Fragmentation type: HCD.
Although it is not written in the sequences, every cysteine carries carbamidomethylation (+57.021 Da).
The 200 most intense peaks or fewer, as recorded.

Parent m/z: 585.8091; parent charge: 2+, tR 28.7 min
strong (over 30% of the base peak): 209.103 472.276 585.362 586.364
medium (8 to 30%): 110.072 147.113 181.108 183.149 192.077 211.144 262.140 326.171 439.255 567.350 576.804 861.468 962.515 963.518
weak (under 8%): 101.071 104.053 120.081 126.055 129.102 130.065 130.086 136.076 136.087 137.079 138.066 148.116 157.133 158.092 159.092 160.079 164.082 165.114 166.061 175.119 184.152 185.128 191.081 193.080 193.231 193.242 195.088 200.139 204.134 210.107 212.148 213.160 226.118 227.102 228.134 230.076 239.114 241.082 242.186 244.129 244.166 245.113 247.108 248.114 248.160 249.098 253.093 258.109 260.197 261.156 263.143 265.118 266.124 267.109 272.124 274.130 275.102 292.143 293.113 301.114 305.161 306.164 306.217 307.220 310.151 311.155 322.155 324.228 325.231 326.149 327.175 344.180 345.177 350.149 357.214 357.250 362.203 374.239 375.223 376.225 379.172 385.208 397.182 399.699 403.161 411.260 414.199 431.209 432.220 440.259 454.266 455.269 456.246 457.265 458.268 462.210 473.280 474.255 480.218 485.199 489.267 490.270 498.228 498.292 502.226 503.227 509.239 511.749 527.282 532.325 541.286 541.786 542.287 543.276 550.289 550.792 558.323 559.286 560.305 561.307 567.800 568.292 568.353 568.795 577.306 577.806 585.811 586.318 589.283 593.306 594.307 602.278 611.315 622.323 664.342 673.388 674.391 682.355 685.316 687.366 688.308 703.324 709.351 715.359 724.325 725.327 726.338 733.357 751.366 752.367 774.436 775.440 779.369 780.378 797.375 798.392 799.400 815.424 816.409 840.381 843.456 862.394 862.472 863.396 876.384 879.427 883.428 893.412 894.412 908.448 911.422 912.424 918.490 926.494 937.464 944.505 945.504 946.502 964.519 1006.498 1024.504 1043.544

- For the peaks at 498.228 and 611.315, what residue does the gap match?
  Gap of 113.087 observed, consistent with residue mass 113.084 for leucine or isoleucine (L/I).

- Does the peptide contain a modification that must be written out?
  Negative.

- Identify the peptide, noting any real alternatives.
  AHTSTLADNIK [firm, 99%]

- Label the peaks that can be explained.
  110.072 = imm(H) | 129.102 = y1-H2O | 130.086 = y1-NH3 | 147.113 = y1 | 148.116 = y1 isotope | 157.133 = internal LA-CO | 181.108 = a2 | 185.128 = internal LA | 200.139 = internal NI-CO | 209.103 = b2 | 210.107 = b2 isotope | 228.134 = internal NI | 230.076 = internal DN | 239.114 = internal HT | 242.186 = y2-H2O | 260.197 = y2 | 292.143 = b3-H2O | 301.114 = internal ADN | 310.151 = b3 | 311.155 = b3 isotope | 357.214 = y3-NH3 | 374.239 = y3 | 379.172 = b4-H2O | 397.182 = b4 | 414.199 = internal LADN | 480.218 = b5-H2O | 489.267 = y4 | 490.270 = y4 isotope | 498.228 = b5 | 541.286 = y10-H2O++ | 541.786 = y10-H2O++ isotope | 542.287 = y10-H2O++ 2nd isotope | 543.276 = y5-NH3 | 550.289 = y10++ | 550.792 = y10++ isotope | 560.305 = y5 | 561.307 = y5 isotope | 576.804 = p-H2O++ | 577.306 = p-H2O++ isotope | 577.806 = p-H2O++ 2nd isotope | 585.811 = p++ | 586.318 = p++ isotope | 593.306 = b6-H2O | 594.307 = b6-H2O isotope | 611.315 = b6 | 664.342 = b7-H2O | 673.388 = y6 | 674.391 = y6 isotope | 682.355 = b7 | 774.436 = y7 | 775.440 = y7 isotope | 779.369 = b8-H2O | 780.378 = b8-H2O isotope | 797.375 = b8 | 843.456 = y8-H2O | 861.468 = y8 | 862.472 = y8 isotope | 883.428 = a9 | 893.412 = b9-H2O | 894.412 = b9-H2O isotope | 911.422 = b9 | 912.424 = b9 isotope | 944.505 = y9-H2O | 945.504 = y9-H2O isotope | 946.502 = y9-H2O 2nd isotope | 962.515 = y9 | 963.518 = y9 isotope | 964.519 = y9 2nd isotope | 1006.498 = b10-H2O | 1024.504 = b10
Apparently also in the isolation window: EYQELM[Oxidation]NTK [z=2] - 248.160 = y2 | 293.113 = b2 | 362.203 = y3 | 509.239 = y4 | 622.323 = y5 | 751.366 = y6 | 879.427 = y7